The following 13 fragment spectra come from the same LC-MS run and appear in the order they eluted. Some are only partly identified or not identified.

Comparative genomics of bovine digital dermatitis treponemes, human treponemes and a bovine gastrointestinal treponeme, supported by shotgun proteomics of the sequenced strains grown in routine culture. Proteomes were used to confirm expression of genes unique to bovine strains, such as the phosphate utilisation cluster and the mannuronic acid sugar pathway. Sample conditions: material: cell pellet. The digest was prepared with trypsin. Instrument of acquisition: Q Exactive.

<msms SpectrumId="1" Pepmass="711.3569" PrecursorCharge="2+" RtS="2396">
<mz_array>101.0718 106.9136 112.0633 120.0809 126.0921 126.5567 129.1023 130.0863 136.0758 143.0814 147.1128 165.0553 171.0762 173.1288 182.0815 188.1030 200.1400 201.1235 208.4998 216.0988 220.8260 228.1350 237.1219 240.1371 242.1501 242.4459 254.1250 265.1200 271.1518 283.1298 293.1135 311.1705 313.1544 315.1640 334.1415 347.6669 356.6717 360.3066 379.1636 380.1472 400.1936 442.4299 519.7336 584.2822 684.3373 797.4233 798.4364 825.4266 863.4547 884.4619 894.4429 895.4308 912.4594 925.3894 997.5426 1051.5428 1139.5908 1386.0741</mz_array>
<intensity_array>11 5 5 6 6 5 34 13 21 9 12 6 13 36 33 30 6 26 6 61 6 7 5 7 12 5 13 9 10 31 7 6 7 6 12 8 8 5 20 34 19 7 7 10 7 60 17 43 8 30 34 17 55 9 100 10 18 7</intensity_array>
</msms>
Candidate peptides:
- NREPSQISINTY - high
Modifications: none
Mass error: +3.2 ppm
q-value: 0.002
Cleavage: one end was not made by the enzyme
Fragment ions: 912.46 b8 | 825.43 b7 | 894.44 b8-H2O | 380.15 y3-NH3 | 182.08 y1 | 283.13 y2 | 884.46 a8 | 136.08 imm(Y) | 379.16 y3-H2O | 400.19 b3 | 1139.59 b10 | 895.43 b8-NH3 | 254.13 b2-NH3 | 101.07 imm(Q) | 584.28 b5 | 271.15 b2 | 265.12 y2-H2O | 347.67 b6-H2O^2+ | 356.67 b6^2+ | 313.15 int(PSQ)

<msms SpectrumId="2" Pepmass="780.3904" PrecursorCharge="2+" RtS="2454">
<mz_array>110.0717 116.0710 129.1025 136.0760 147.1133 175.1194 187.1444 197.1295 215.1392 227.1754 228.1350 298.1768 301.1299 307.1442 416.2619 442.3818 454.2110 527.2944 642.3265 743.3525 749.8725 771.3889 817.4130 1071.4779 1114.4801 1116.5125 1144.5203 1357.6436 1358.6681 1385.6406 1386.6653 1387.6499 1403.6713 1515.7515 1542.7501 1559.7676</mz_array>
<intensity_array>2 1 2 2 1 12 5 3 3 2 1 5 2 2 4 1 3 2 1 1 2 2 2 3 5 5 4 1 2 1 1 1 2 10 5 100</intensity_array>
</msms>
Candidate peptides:
- ITTIYEGTNEIQR plus a sodium ion in place of a proton (+21.982 Da), site not determined - low
Fragment ions: 1559.77 precursor | 175.12 y1 | 1116.51 a10 | 1114.48 y9-NH3 | 298.18 b3-H2O | 187.14 a2 | 416.26 y3 | 1144.52 b10 | 197.13 b2-H2O | 215.14 b2 | 527.29 y4-H2O | 817.41 y7 | 771.39 precursor-H2O^2+ | 136.08 imm(Y) | 1385.64 b12 | 642.33 y5-NH3 | 743.35 b6

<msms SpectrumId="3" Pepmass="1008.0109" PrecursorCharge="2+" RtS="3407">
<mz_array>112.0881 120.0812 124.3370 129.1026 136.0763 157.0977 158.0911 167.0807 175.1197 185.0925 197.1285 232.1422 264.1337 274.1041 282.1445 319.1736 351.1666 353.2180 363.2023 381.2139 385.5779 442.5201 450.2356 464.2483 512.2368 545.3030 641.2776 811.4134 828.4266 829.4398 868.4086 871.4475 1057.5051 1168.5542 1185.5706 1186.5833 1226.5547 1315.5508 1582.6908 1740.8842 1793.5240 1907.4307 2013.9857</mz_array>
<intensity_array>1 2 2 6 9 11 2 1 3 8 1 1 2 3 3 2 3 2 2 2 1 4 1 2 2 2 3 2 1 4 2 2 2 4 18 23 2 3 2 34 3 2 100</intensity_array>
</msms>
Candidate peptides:
- TGDIGRLDEEGYLYLSGR with an M+1 precursor - medium
Fragment ions: 2013.99 precursor | 1740.88 y15 | 1186.58 y10 | 136.08 imm(Y) | 1168.55 y10-H2O | 274.10 b3 | 175.12 y1 | 158.09 y1-NH3 | 319.17 y3 | 828.43 b8 | 112.09 imm(R-NH3) | 232.14 y2

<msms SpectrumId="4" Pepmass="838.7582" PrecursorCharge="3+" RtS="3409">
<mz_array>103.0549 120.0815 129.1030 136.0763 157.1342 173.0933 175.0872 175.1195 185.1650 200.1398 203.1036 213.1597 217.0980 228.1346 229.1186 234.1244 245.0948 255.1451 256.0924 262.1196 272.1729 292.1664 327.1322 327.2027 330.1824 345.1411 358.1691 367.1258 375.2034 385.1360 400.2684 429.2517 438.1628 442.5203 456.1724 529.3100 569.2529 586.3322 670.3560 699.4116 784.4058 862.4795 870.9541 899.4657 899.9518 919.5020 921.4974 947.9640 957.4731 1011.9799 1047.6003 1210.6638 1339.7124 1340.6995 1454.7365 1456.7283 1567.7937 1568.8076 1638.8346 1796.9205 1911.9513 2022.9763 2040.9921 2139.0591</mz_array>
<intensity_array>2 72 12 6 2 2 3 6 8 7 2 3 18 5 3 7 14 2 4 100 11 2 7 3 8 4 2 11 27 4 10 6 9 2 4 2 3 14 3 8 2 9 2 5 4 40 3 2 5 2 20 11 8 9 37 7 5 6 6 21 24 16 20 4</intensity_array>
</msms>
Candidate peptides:
- FNLVEN[Deamidated]GTAIDEYKGYLGEKPR - fairly high
Modifications: deamidation on N6
Mass error: +3.6 ppm
Fragment ions: 262.12 b2 | 120.08 imm(F) | 919.50 y8 | 1454.74 y12 | 375.20 b3 | 1911.95 y17 | 1796.92 y16 | 1047.60 y9 | 2040.99 y18 | 2022.98 y18-H2O | 245.09 b2-NH3 | 586.33 y5 | 272.17 y2 | 1210.66 y10 | 400.27 y3 | 862.48 y7 | 699.41 y6 | 1339.71 y11 | 185.17 int(LV-CO) | 234.12 a2 | 200.14 int(NL-CO) | 175.12 y1 | 136.08 imm(Y) | 228.13 int(NL) | 345.14 int(N[Deamidated]GTA) | 213.16 int(LV) | 670.36 y11^2+ | 229.12 int(VE) | 327.20 int(NLV) | 292.17 int(YK) | 255.15 y2-NH3 | 173.09 int(TA) | 947.96 y17-NH3^2+ | 784.41 y13^2+ | 529.31 y4

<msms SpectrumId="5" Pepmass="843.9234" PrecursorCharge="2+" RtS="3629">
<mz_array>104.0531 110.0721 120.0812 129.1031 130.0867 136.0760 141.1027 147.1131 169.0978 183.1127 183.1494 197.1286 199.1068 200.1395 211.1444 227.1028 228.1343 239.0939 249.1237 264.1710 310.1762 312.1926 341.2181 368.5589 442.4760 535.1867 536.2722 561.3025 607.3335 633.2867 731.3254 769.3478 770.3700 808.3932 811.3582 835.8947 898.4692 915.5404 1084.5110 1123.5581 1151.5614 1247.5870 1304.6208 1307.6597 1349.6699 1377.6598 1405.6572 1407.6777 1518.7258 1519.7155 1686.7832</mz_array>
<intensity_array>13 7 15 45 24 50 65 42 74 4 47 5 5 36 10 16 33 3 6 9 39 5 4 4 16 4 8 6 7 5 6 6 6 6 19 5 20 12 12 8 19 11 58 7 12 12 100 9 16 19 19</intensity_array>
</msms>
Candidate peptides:
- APITGYADLLNPEYK with a sodium ion in place of a proton (+21.982 Da); the site is not settled - fairly high
Fragment ions: 1405.66 y12 | 169.10 b2 | 141.10 a2 | 1304.62 y11 | 136.08 imm(Y) | 183.15 int(PI-CO) | 129.10 y1-H2O | 147.11 y1 | 310.18 y2 | 200.14 int(LN-CO) | 228.13 int(LN) | 130.09 y1-NH3 | 1151.56 b11 | 811.36 b8 | 1518.73 y13 | 227.10 int(PE) | 1377.66 b13 | 1084.51 y9 | 1349.67 a13 | 1247.59 y10 | 211.14 int(PI) | 264.17 b3-H2O | 536.27 y4 | 808.39 y14^2+ | 633.29 y5-NH3 | 312.19 int(PIT) | 199.11 int(PE-CO) | 341.22 int(LLN)

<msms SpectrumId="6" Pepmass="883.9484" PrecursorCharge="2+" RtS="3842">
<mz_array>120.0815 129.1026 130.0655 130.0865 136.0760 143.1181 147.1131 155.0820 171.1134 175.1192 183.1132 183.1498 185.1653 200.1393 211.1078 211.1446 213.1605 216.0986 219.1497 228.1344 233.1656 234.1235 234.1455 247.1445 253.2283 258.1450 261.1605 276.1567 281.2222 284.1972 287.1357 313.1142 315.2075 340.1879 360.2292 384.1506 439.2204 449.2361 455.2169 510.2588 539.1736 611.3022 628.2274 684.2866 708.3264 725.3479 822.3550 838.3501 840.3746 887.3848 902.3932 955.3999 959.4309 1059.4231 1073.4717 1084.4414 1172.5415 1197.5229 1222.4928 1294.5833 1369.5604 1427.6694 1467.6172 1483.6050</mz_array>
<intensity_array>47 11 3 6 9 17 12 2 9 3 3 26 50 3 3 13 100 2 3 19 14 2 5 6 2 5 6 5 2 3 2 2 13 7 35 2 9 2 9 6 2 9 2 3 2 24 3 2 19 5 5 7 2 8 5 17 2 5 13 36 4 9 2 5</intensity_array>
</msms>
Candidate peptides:
- IVFLPIEDN[Deamidated]NTAYEK - high
Modifications: deamidation on N9
Mass error: +2.7 ppm
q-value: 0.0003
Fragment ions: 213.16 b2 | 185.17 a2 | 120.08 imm(F) | 1294.58 y11 | 360.23 b3 | 183.15 int(LP-CO) | 725.35 y6 | 840.37 y7 | 1084.44 y9 | 233.17 int(FL-CO) | 211.14 int(LP) | 147.11 y1 | 129.10 y1-H2O | 136.08 imm(Y) | 611.30 y5 | 455.22 int(PIED) | 439.22 y3 | 955.40 y8 | 340.19 int(PIE) | 130.09 y1-NH3 | 510.26 y4 | 247.14 int(VF) | 261.16 int(FL) | 1197.52 y10 | 258.15 y2-H2O | 276.16 y2 | 684.29 int(PIEDN[Deamidated]N) | 219.15 int(VF-CO) | 822.36 y7-H2O | 708.33 y6-NH3 | 287.14 int(NTA) | 216.10 int(NT)

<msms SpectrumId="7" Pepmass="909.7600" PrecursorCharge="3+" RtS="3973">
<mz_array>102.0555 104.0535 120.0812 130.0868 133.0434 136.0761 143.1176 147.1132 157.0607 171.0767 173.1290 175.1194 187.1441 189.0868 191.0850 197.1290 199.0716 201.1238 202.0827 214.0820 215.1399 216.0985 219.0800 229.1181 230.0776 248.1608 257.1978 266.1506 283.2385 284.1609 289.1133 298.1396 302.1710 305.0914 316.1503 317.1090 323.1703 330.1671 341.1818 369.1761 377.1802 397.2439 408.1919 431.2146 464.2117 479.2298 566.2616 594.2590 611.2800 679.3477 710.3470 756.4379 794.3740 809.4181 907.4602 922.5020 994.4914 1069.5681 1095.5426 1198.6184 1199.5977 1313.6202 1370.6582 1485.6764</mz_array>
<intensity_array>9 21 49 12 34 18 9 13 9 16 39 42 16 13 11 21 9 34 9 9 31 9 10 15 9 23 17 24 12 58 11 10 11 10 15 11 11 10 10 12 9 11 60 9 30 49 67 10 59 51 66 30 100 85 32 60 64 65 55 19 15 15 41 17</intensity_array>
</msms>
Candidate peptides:
- LTSIEYDTFSGC[Carbamidomethyl]SGLTSIDLSAC[Carbamidomethyl]TK with an M+1 precursor - high
Modifications: carbamidomethylation on C12 and carbamidomethylation on C23
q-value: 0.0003
Fragment ions: 794.37 y7 | 566.26 y5 | 994.49 y9 | 408.19 y3 | 284.16 b3-H2O | 1095.54 y10 | 679.35 y6 | 120.08 imm(F) | 479.23 y4 | 173.13 int(SI-CO) | 201.12 int(SI) | 133.04 imm(C(cam)) | 907.46 y8 | 215.14 b2 | 248.16 y2 | 197.13 b2-H2O | 136.08 imm(Y) | 171.08 int(TS-H2O) | 187.14 a2 | 229.12 int(ID) | 316.15 int(SID) | 147.11 y1 | 189.09 int(TS) | 130.09 y1-NH3 | 397.24 b4-H2O | 302.17 b3 | 298.14 int(SID-H2O) | 330.17 int(SIE) | 305.09 int(SGC[Carbamidomethyl]) | 431.21 int(TSIE) | 102.06 imm(E)

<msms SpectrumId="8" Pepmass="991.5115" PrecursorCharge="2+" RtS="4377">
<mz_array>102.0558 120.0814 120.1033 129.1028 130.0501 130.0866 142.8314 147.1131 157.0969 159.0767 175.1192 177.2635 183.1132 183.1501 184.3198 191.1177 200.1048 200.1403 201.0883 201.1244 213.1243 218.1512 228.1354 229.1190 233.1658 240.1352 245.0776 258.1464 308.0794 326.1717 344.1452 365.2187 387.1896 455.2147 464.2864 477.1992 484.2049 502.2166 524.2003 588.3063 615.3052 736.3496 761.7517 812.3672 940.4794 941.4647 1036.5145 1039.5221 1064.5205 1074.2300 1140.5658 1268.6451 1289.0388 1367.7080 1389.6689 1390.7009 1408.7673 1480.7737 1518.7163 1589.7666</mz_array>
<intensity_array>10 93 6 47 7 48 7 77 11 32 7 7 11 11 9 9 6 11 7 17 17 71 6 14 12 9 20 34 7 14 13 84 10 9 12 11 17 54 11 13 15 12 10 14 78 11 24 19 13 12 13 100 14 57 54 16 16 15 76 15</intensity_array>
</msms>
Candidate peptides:
- TGVEDIVTQVPIDEVFAK plus a sodium ion in place of a proton (+21.982 Da), site not determined - fairly high
Fragment ions: 1268.65 y11 | 120.08 imm(F) | 365.22 y3 | 940.48 y8 | 147.11 y1 | 1518.72 b14 | 218.15 y2 | 1367.71 b13 | 502.22 b5 | 130.09 y1-NH3 | 129.10 y1-H2O | 258.15 b3 | 159.08 b2 | 245.08 int(ED) | 484.20 b5-H2O | 201.12 y2-NH3 | 615.31 b6 | 326.17 int(PID) | 229.12 int(VE) | 344.15 int(VED) | 464.29 y4 | 477.20 int(PIDE[Cation:Na]) | 157.10 int(GV) | 200.14 y2-H2O | 387.19 b4 | 102.06 imm(E) | 240.14 b3-H2O | 228.14 int(QV)

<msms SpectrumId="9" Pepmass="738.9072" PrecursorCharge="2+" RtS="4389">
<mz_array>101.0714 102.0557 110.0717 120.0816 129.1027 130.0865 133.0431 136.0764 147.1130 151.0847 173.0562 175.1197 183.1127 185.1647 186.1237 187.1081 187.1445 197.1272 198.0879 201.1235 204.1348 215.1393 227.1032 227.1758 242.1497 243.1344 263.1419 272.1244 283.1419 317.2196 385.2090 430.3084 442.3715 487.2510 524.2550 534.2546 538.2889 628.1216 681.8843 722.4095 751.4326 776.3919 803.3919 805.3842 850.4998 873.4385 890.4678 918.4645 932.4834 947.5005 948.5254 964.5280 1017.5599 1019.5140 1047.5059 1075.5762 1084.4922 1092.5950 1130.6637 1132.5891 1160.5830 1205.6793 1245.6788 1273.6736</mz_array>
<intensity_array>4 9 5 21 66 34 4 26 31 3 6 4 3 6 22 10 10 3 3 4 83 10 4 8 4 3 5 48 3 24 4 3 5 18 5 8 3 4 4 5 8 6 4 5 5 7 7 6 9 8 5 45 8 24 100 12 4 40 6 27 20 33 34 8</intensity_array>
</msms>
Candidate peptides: unidentified

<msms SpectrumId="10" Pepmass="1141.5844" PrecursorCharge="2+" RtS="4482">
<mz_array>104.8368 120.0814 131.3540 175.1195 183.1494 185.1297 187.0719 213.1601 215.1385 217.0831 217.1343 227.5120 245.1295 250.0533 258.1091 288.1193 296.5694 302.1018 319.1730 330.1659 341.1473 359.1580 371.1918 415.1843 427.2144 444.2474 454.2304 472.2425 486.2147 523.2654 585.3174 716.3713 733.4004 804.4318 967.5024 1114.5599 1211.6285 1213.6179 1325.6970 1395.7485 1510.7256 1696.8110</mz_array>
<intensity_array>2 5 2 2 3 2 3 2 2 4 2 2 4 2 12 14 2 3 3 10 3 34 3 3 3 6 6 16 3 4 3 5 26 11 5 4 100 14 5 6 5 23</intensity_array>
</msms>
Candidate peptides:
- ITDAAIGEDALPFYAPIGFSGR with an M+1 precursor - high
Modifications: none
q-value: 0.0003
Fragment ions: 1211.63 y11 | 359.16 int(TDAA) | 733.40 y7 | 1696.81 y16 | 472.24 b5 | 288.12 int(TDA) | 258.11 int(DAA) | 804.43 y8 | 330.17 b3 | 1395.75 y13 | 454.23 b5-H2O | 444.25 a5 | 716.37 y7-NH3 | 967.50 y9 | 120.08 imm(F) | 523.27 y5 | 245.13 int(PF) | 217.08 int(TD) | 1114.56 y10 | 319.17 y3 | 371.19 int(DAAI) | 187.07 int(DA) | 415.18 int(IGED) | 585.32 b6 | 217.13 int(PF-CO) | 175.12 y1 | 215.14 b2 | 185.13 int(AI)

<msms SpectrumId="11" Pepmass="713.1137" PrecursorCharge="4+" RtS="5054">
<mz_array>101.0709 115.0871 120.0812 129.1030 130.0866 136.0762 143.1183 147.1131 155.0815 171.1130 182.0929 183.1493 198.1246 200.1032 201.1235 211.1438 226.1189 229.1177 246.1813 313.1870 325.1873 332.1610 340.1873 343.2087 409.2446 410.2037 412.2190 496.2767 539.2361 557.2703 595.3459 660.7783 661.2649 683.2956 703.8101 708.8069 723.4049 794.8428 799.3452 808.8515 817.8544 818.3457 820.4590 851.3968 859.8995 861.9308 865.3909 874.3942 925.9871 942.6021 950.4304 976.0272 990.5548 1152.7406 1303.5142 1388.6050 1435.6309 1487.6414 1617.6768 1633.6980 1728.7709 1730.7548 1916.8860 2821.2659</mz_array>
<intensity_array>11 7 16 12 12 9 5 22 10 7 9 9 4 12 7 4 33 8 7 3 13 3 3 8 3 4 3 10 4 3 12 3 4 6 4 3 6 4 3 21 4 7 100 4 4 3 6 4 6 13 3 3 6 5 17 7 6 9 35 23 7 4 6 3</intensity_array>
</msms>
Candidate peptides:
- QAIDGDTAQVGPEIAELLGLPQVSYVK with a calcium ion in place of two protons (+37.947 Da); the site is not settled - fairly high
Fragment ions: 820.46 y7 | 226.12 int(PQ) | 1633.70 b16 | 147.11 y1 | 1303.51 b13-NH3 | 325.19 int(PQV) | 595.35 y5 | 130.09 y1-NH3 | 200.10 b2 | 129.10 y1-H2O | 101.07 a1 | 496.28 y4 | 155.08 int(GP) | 182.09 b2-H2O | 1487.64 b15-NH3 | 183.15 int(LP-CO) | 136.08 imm(Y) | 229.12 int(ID) | 201.12 int(ID-CO) | 1728.77 b17-H2O | 171.11 int(LG) | 246.18 y2 | 723.40 y6 | 925.99 y17^2+ | 683.30 b7-H2O | 1916.89 b19 | 990.55 y9 | 143.12 int(LG-CO) | 211.14 int(LP) | 410.20 b4-H2O | 198.12 int(PQ-CO) | 412.22 int(PQVS) | 409.24 y3 | 313.19 b3

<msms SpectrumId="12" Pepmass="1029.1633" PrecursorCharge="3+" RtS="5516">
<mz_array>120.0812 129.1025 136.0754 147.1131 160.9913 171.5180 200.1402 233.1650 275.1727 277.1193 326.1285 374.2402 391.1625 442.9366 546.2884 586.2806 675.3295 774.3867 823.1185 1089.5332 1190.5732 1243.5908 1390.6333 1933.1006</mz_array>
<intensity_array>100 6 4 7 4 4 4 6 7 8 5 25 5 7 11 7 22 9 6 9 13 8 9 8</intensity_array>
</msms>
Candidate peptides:
- LFGMHINLDDSFFENLTDSLVEGDVGAK with an M+2 precursor - medium
- LFGMHINLDDSFFEN[Deamidated]LTDSLVEGDVGAK with an M+1 precursor - very low
The 1 Da shift has two readings: isotope or deamidation.
Fragment ions (top candidate): 120.08 imm(F) | 374.24 y4 | 675.33 y7 | 1190.57 y12 | 546.29 y6 | 1390.63 b12 | 774.39 y8 | 1089.53 y11 | 277.12 int(FE) | 1243.59 b11 | 586.28 b5 | 147.11 y1 | 275.17 y3 | 129.10 y1-H2O | 233.17 a2 | 391.16 int(FEN) | 326.13 int(GMH) | 200.14 y2-H2O

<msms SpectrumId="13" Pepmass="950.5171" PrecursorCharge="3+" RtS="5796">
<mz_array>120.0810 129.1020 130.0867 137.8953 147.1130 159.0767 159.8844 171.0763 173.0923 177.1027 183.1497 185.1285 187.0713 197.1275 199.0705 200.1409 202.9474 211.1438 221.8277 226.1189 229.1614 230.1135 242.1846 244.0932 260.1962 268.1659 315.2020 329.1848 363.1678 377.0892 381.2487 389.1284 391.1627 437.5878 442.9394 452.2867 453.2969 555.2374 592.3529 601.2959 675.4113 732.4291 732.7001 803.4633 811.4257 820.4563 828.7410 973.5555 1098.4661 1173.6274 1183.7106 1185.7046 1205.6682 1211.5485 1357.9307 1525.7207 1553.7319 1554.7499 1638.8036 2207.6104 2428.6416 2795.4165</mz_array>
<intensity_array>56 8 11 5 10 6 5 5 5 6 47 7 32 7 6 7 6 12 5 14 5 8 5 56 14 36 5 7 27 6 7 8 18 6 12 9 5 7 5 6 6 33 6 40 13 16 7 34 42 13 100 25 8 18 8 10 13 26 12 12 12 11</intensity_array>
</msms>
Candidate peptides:
- DAGFLTDGDLAILTAGIPIGLAGSTNILK and a sodium ion in place of a proton (+21.982 Da), position not fixed by the fragments - fairly high
Fragment ions: 1183.71 y12 | 244.09 b3 | 120.08 imm(F) | 183.15 int(IP-CO) | 1098.47 b11 | 803.46 y8 | 268.17 int(GIP) | 973.56 y10 | 732.43 y7 | 187.07 b2 | 363.17 a4 | 391.16 b4 | 1211.55 b12 | 260.20 y2 | 1173.63 y24^2+ | 1553.73 b16 | 211.14 int(IP) | 130.09 y1-NH3 | 147.11 y1 | 452.29 int(PIGLA) | 230.11 int(TAG) | 129.10 y1-H2O | 185.13 int(LA) | 381.25 int(GIPI) | 329.18 int(TNI) | 159.08 a2 | 675.41 y6 | 173.09 int(TA) | 592.35 y12^2+ | 242.18 y2-H2O